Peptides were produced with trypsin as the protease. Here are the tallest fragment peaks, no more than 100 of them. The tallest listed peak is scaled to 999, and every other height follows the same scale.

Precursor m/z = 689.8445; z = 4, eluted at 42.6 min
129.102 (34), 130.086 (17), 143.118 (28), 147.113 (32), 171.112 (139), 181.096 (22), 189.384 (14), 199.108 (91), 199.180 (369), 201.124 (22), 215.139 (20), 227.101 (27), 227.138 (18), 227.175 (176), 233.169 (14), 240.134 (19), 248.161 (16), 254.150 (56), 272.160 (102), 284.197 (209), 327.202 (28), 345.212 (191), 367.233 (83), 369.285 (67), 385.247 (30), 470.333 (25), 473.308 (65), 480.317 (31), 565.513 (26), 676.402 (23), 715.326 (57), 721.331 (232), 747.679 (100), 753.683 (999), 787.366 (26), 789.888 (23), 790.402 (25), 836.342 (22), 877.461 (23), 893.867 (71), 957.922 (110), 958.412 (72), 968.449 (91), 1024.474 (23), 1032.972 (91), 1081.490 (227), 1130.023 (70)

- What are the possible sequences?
  * LLGLTPPEGGAGDRSEEEASSTEKPTK (confidence 99%)

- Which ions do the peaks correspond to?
  129.102  y1-H2O
130.086  y1-NH3
143.118  int. LG-CO
147.113  y1
171.112  int. LG
181.096  int. TP-H2O
199.108  int. TP
199.180  a2
215.139  int. LT
227.101  int. PE
227.175  b2
248.161  y2
254.150  int. GLT-H2O
272.160  int. GLT
284.197  b3
327.202  y3-H2O
345.212  y3
385.247  int. LGLT
473.308  y4
480.317  b5-H2O
721.331  y21 3+
753.683  y22 3+
787.366  y23 3+
789.888  y14 2+
877.461  y8
968.449  y19 2+
1032.972  y20 2+
1081.490  y21 2+
1130.023  y22 2+